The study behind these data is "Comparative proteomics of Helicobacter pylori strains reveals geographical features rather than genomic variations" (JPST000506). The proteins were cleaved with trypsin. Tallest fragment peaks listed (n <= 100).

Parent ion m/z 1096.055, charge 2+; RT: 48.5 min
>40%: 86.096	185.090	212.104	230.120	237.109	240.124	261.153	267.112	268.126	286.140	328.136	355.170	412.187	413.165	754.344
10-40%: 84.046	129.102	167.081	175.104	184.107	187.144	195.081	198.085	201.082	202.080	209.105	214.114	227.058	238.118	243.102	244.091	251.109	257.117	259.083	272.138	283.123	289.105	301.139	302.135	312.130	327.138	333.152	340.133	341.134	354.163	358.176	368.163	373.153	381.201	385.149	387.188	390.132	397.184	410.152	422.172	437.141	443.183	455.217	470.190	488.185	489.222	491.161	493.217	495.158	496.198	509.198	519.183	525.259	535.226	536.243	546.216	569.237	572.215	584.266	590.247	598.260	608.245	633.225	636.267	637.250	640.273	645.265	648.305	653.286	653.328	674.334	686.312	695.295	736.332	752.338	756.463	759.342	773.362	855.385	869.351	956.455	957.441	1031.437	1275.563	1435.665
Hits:
* MEEINREEFQEVVVNIGR [weak, 60%]
Peak labels:
84.046	immonium E-H2O
86.096	immonium L/I
390.132	b3+
645.265	b10-NH3++
756.463	y7+
759.342	b12-NH3++
773.362	b6+
1031.437	b8+